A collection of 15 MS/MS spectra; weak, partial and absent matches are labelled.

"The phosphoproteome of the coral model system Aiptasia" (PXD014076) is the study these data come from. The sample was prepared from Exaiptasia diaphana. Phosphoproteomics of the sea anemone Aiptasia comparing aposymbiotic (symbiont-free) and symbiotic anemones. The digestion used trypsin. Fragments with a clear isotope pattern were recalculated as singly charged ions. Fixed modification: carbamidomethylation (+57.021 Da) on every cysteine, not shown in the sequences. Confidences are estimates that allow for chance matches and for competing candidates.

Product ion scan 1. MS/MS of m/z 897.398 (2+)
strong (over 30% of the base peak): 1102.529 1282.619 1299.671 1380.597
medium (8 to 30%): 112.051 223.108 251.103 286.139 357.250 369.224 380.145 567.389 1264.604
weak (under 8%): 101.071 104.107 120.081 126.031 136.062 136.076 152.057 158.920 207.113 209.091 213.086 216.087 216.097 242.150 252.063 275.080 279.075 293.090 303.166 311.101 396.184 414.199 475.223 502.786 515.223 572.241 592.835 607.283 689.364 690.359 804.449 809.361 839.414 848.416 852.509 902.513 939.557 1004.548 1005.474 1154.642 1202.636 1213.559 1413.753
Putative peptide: GDLQPT[+79.9663]PPVSVSS[+79.9663]PPR 0.70 or GDLQPT[+79.9663]PPVSVS[+79.9663]SPPR 0.15 or GDLQPT[+79.9663]PPVS[+79.9663]VSSPPR 0.05
These differ only in where the modification sits.
Ion assignments (best match): 1102.529 [y10], 1380.597 [y12], 1282.619 [y12-H3PO4], 369.224 [y3], 286.139 [b3], 242.150 [internal LQ], 414.199 [b4], 279.075 [internal PT[+79.9663]], 1004.548 [y10-H3PO4], 809.361 [y7], 1005.474 [y9], 848.416 [precursor-H3PO4++], 396.184 [b4-H2O], 502.786 [y10-H3PO4++], 101.071 [imm(Q)]

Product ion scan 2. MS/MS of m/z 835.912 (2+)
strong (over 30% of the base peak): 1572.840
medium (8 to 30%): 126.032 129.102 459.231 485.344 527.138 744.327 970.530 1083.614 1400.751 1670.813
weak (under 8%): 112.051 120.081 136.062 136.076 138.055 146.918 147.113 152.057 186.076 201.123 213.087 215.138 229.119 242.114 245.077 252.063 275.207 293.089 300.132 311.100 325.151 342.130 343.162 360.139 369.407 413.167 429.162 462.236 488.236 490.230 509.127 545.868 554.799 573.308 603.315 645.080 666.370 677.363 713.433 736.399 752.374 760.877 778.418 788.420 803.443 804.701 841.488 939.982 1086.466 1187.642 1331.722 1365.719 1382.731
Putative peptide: TAS[+79.9663]TFLEQNNPLKK 0.95
Chemical formula: C70H116N19O26P | From protein: DNA methyltransferase 1-associated protein 1 (A0A913WYZ5) | Protein's organism: Exaiptasia diaphana
Ion assignments: 1400.751 [y12-H3PO4], 1083.614 [y9], 970.530 [y8], 1670.813 [precursor], 129.102 [y1-H2O], 485.344 [y4], 713.433 [y6], 841.488 [y7], 275.207 [y2], 343.162 [b4-H3PO4], 120.081 [imm(F)], 147.113 [y1], 736.399 [y13-H3PO4++], 490.230 [b5-H3PO4], 1331.722 [y11], 666.370 [y11++], 242.114 [b3-H3PO4], 603.315 [b6-H3PO4]

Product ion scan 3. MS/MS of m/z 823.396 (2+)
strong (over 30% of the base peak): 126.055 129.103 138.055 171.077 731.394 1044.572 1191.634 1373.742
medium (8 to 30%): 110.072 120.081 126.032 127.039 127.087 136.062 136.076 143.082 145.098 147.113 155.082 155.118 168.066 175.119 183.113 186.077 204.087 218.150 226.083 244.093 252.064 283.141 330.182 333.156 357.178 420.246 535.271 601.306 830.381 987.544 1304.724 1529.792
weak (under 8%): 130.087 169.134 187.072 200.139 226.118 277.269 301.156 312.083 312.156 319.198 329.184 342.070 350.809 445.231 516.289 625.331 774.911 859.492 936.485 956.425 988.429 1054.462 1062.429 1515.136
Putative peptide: S[+79.9663]SSIFGGAKPVDTTAK 0.55 or SS[+79.9663]SIFGGAKPVDTTAK 0.20 or SSS[+79.9663]IFGGAKPVDTTAK 0.20
These differ only in where the modification sits.
Ion assignments (best match): 731.394 [y7], 1191.634 [y12], 1044.572 [y11], 129.103 [y1-H2O], 1373.742 [y14-H2O], 147.113 [y1], 218.150 [y2], 244.093 [b3-H3PO4], 357.178 [b4-H3PO4], 120.081 [imm(F)], 1304.724 [y13], 420.246 [y4], 535.271 [y5], 333.156 [internal FGGA], 987.544 [y10], 130.087 [y1-NH3], 312.156 [internal PVD], 319.198 [y3], 200.139 [y2-H2O], 859.492 [y8], 342.070 [b3]

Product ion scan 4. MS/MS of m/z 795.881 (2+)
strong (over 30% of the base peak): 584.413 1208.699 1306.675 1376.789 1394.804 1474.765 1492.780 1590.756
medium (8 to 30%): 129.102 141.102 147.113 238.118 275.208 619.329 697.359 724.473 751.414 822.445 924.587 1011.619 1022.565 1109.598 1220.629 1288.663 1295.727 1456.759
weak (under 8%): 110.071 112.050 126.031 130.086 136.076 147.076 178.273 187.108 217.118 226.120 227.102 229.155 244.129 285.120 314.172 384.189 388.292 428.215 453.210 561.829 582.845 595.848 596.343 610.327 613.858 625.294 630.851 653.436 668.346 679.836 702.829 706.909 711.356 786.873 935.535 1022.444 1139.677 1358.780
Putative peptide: VSS[+79.9663]QSSLAS[+79.9663]PVLKK 0.95
Chemical formula: C62H113N17O27P2
Ion assignments: 1306.675 [y12-H3PO4], 1590.756 [precursor], 584.413 [y5], 129.102 [y1-H2O], 1220.629 [y11-NH3], 1109.598 [y10], 1022.565 [y9], 275.208 [y2], 1011.619 [y10-H3PO4], 724.473 [y7-H3PO4], 147.113 [y1], 751.414 [y6], 822.445 [y7], 697.359 [y13-H3PO4++], 619.329 [y11++], 924.587 [y9-H3PO4], 1139.677 [y11-H3PO4], 935.535 [y8], 388.292 [y3], 187.108 [b2], 130.086 [y1-NH3], 384.189 [b4-H3PO4], 610.327 [y11-H2O++], 786.873 [precursor-H2O++], 653.436 [y6-H3PO4], 702.829 [y12++]

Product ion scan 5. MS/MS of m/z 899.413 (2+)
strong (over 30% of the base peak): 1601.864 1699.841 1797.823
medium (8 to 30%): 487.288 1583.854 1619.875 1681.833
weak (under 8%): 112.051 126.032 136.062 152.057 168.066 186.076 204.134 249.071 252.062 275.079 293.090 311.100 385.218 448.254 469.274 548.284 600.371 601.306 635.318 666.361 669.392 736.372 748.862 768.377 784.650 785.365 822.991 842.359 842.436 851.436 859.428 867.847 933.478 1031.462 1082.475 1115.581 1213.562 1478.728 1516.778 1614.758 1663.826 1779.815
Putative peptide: LDRYSS[+79.9663]TKS[+79.9663]LPSVGK 0.70 or LDRYSST[+79.9663]KS[+79.9663]LPSVGK 0.15
These differ only in where the modification sits.
From protein: Tight junction protein ZO-1-like (A0A913X555) | Protein's organism: Exaiptasia diaphana
Ion assignments (best match): 1797.823 [precursor], 487.288 [y5], 1213.562 [b10-H3PO4], 1031.462 [b8], 600.371 [y6], 669.392 [y7-H3PO4], 204.134 [y2], 748.862 [b13-H3PO4++], 933.478 [b8-H3PO4], 736.372 [y13-H3PO4++], 469.274 [y5-H2O], 785.365 [y13++], 635.318 [b5], 385.218 [b3], 548.284 [b4]

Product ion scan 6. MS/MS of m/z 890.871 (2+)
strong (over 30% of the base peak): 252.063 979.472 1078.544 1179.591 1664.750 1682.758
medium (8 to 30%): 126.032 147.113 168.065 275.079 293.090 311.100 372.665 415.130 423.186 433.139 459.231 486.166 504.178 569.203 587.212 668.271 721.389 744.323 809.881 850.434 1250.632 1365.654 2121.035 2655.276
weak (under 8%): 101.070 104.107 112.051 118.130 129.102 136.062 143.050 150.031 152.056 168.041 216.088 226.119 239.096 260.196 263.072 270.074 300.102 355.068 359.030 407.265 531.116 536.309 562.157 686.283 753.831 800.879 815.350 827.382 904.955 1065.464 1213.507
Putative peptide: S[+79.9663]TM[+15.9949]DATVEEGQEFIK 0.75 or ST[+79.9663]M[+15.9949]DATVEEGQEFIK 0.25
These differ only in where the modification sits.
From protein: Uncharacterized protein (A0A913X9C8) | Protein's organism: Exaiptasia diaphana
Ion assignments (best match): 979.472 [y8], 1179.591 [y10], 1078.544 [y9], 850.434 [y7], 1365.654 [y12], 1250.632 [y11], 721.389 [y6], 433.139 [b4-H3PO4], 504.178 [b5-H3PO4], 147.113 [y1], 260.196 [y2], 536.309 [y4], 407.265 [y3], 531.116 [b4], 129.102 [y1-H2O], 263.072 [internal M[+15.9949]D], 101.070 [imm(Q)]

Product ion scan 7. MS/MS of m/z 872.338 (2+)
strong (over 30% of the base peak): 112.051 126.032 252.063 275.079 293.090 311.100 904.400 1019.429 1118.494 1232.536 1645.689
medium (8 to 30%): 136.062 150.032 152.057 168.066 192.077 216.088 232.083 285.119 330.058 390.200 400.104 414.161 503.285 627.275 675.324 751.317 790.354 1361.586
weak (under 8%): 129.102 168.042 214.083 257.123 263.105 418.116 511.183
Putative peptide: SGS[+79.9663]AENVDNDGDLNEK 0.65 or S[+79.9663]GSAENVDNDGDLNEK 0.35
These differ only in where the modification sits.
From protein: GB1/RHD3-type G domain-containing protein (A0A913WUE1) | Protein's organism: Exaiptasia diaphana
Ion assignments (best match): 1019.429 [y9], 1232.536 [y11], 1118.494 [y10], 904.400 [y8], 285.119 [b4-H3PO4], 414.161 [b5-H3PO4], 627.275 [b7-H3PO4], 503.285 [y4], 1361.586 [y12], 675.324 [y6], 390.200 [y3], 751.317 [y14-H3PO4++], 790.354 [y7], 214.083 [b3-H3PO4], 129.102 [y1-H2O]

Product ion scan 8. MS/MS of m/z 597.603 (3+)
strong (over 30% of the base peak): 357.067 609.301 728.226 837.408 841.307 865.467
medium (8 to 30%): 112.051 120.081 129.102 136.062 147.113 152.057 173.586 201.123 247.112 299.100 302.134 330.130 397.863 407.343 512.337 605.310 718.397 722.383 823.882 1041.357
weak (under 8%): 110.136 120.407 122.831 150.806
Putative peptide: SRSS[+79.9663]DDLLDINFSNK 0.30 or S[+79.9663]RSSDDLLDINFSNK 0.30 or SRS[+79.9663]SDDLLDINFSNK 0.30
These differ only in where the modification sits.
From protein: F-BAR domain only protein 2 (A0A913WYE5) | Protein's organism: Exaiptasia diaphana
Ion assignments (best match): 841.307 [b7], 837.408 [y7], 609.301 [y5], 728.226 [b6], 722.383 [y6], 129.102 [y1-H2O], 120.081 [imm(F)], 147.113 [y1]

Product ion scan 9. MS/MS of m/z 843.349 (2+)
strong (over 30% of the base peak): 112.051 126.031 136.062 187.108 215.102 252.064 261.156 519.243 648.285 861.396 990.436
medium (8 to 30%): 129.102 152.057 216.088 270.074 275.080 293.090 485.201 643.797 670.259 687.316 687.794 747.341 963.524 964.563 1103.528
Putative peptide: DVSNS[+79.9663]LENVEEENK 0.90 or DVS[+79.9663]NSLENVEEENK 0.10
These differ only in where the modification sits.
Chemical formula: C64H105N18O33P | From protein: Uncharacterized protein (A0A913XY84) | Protein's organism: Exaiptasia diaphana
Ion assignments (best match): 861.396 [y7], 990.436 [y8], 187.108 [a2], 648.285 [y5], 261.156 [y2], 215.102 [b2], 519.243 [y4], 1103.528 [y9], 687.316 [y12-H3PO4++], 643.797 [y11-H3PO4++], 485.201 [b5-H3PO4], 747.341 [y6], 129.102 [y1-H2O]

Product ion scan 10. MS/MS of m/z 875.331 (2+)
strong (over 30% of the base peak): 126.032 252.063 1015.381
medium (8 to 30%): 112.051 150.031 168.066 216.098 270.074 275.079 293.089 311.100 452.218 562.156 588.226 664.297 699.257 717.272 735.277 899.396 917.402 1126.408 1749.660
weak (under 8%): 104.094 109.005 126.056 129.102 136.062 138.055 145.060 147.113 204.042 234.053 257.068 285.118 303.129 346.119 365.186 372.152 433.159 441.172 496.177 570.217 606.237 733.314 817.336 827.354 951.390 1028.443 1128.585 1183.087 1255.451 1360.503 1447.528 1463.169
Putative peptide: SGASSSEEPSS[+79.9663]PDSAM[+15.9949]K 0.95
Chemical formula: C64H105N18O35PS | From protein: SWI/SNF complex subunit SMARCC2 (A0A913YAN3) | Protein's organism: Exaiptasia diaphana
Ion assignments: 1015.381 [y9], 917.402 [y9-H3PO4], 735.277 [b8], 664.297 [y6], 1749.660 [precursor], 1126.408 [y10-H2O], 452.218 [y4], 216.098 [b3], 717.272 [b8-H2O], 588.226 [b7-H2O], 1360.503 [y12], 303.129 [b4], 1447.528 [y13], 372.152 [b5-H2O], 1255.451 [y11-H2O], 285.118 [b4-H2O], 733.314 [y7-H3PO4], 365.186 [y3], 606.237 [b7], 433.159 [internal SSEE], 145.060 [b2], 147.113 [y1], 129.102 [y1-H2O]

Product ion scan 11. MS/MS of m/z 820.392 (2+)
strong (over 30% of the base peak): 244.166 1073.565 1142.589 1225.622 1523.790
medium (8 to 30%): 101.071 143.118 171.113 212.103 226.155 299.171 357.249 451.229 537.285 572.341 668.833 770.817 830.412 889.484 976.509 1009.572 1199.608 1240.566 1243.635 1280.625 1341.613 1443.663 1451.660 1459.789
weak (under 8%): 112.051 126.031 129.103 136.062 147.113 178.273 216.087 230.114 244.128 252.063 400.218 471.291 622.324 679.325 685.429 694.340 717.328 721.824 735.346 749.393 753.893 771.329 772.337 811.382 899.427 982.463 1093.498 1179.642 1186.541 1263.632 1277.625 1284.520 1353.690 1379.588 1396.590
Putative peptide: GIQTS[+79.9663]PSGM[+15.9949]ITNIPK 0.99
Chemical formula: C66H115N18O26PS | From protein: NOT2/NOT3/NOT5 C-terminal domain-containing protein (A0A913XU33) | Protein's organism: Exaiptasia diaphana
Ion assignments: 244.166 [y2], 1073.565 [y10], 1142.589 [y11-H3PO4], 299.171 [b3], 1009.572 [y10-CH4SO], 1243.635 [y12-H3PO4], 171.113 [b2], 101.071 [imm(Q)], 143.118 [a2], 1341.613 [y12], 889.484 [y8], 1451.660 [y13-H2O], 572.341 [y5], 976.509 [y9], 357.249 [y3], 212.103 [internal QT-H2O], 1240.566 [y11], 537.285 [y10++], 226.155 [y2-H2O], 400.218 [b4], 685.429 [y6], 471.291 [y4], 147.113 [y1], 230.114 [internal QT], 129.103 [y1-H2O], 622.324 [y12-H3PO4++], 811.382 [precursor-H2O++], 735.346 [y13++], 1379.588 [b13-NH3]

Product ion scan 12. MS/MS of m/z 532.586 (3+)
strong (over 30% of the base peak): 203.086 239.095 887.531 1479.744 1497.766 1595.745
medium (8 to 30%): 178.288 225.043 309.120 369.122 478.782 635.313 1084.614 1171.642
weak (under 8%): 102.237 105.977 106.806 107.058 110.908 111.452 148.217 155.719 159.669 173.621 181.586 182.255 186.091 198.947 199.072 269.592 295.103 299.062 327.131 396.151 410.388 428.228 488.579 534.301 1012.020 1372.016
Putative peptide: [-17.0265]-QSQSQS[+79.9663]PPKHRPR 0.90
Chemical formula: C63H103N24O23P
Ion assignments: 887.531 [y7], 1595.745 [precursor], 1171.642 [y10-H3PO4], 478.782 [y8-H3PO4++], 635.313 [y10++], 309.120 [b3-H2O], 1084.614 [y9-H3PO4], 327.131 [b3], 396.151 [b4-H2O], 199.072 [b2]

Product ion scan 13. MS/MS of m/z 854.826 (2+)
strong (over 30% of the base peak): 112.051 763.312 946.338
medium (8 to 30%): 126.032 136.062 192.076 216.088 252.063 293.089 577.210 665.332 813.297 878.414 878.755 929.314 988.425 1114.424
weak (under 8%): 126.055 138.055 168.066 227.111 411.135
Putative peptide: SRS[+79.9663]PSPAPQNNEDDD 0.75 or S[+79.9663]RSPSPAPQNNEDDD 0.10 or SRSPS[+79.9663]PAPQNNEDDD 0.05
These differ only in where the modification sits.
From protein: Uncharacterized protein (A0A913WYX0) | Protein's organism: Exaiptasia diaphana
Ion assignments (best match): 763.312 [b7], 946.338 [y8], 577.210 [b5-H2O], 665.332 [b7-H3PO4], 1114.424 [y10], 929.314 [y8-NH3], 988.425 [b9], 411.135 [b3], 227.111 [b2-NH3]

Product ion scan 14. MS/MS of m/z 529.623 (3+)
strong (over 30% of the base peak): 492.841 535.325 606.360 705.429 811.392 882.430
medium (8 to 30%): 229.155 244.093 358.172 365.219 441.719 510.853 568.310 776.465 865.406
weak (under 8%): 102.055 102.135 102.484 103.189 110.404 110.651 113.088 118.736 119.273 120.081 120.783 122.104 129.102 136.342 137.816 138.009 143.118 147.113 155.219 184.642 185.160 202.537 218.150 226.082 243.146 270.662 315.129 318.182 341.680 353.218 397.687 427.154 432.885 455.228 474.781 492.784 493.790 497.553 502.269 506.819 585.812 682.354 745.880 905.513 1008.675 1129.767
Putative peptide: NKDPINEAVAGIFAK 0.99
Chemical formula: C71H115N19O22
Ion assignments: 606.360 [y6], 705.429 [y7], 811.392 [b7], 535.325 [y5], 882.430 [b8], 568.310 [b5], 776.465 [y8], 244.093 [internal NE], 365.219 [y3], 865.406 [b8-NH3], 441.719 [b8++], 358.172 [b3], 905.513 [y9], 129.102 [y1-H2O], 397.687 [b7-NH3++], 341.680 [b6++], 102.055 [imm(E)], 682.354 [b6], 315.129 [internal NEA], 218.150 [y2], 318.182 [internal GIF], 147.113 [y1], 455.228 [b4], 226.082 [internal NE-H2O], 243.146 [b2], 353.218 [y7++], 120.081 [imm(F)]

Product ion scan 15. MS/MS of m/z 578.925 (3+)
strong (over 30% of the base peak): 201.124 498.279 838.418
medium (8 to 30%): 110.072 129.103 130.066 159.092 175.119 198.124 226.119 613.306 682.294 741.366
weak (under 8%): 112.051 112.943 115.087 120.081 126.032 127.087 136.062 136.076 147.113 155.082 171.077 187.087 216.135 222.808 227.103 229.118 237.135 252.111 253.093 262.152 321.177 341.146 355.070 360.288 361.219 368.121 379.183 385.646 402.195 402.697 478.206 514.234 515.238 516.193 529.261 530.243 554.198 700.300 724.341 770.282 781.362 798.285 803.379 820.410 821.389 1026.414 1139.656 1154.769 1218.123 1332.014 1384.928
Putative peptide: KSS[+79.9663]DGGWVPQDHVSR 0.75 or KS[+79.9663]SDGGWVPQDHVSR 0.20
These differ only in where the modification sits.
Ion assignments (best match): 838.418 [y7], 498.279 [y4], 110.072 [imm(H)], 613.306 [y5], 159.092 [imm(W)], 175.119 [y1], 741.366 [y6], 226.119 [internal PQ], 198.124 [b2-H2O], 478.206 [internal PQDH], 798.285 [b7], 341.146 [internal PQD], 821.389 [y7-NH3], 237.135 [internal HV], 253.093 [internal DH], 700.300 [b7-H3PO4], 820.410 [y7-H2O], 361.219 [y3], 262.152 [y2], 216.135 [b2], 724.341 [y6-NH3]